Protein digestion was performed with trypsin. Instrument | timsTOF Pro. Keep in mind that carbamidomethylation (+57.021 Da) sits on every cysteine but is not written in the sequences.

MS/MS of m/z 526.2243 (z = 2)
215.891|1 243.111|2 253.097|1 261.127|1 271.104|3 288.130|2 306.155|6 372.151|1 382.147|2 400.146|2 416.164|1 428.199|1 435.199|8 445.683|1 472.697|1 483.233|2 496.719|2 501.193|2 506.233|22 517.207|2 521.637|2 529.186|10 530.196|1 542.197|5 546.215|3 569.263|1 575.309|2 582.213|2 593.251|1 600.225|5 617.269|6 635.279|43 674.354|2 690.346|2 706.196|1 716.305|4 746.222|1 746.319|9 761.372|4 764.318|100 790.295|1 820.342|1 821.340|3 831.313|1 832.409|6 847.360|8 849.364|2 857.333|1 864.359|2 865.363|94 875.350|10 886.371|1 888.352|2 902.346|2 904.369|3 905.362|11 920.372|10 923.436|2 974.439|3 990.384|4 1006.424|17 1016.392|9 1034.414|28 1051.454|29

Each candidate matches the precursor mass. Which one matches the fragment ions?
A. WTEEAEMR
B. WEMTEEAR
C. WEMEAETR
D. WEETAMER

(A)
For the b and y ions, the match counts are 8 for A, 1 for B, 1 for C and 4 for D.

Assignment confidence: 99%
Identified fragments:
m/z 306.155: y2
m/z 435.199: y3
m/z 506.233: y4
m/z 635.279: y5
m/z 764.318: y6
m/z 865.363: y7
m/z 288.130: b2
m/z 546.215: b4
m/z 617.269: y5-H2O
m/z 746.319: y6-H2O
m/z 847.360: y7-H2O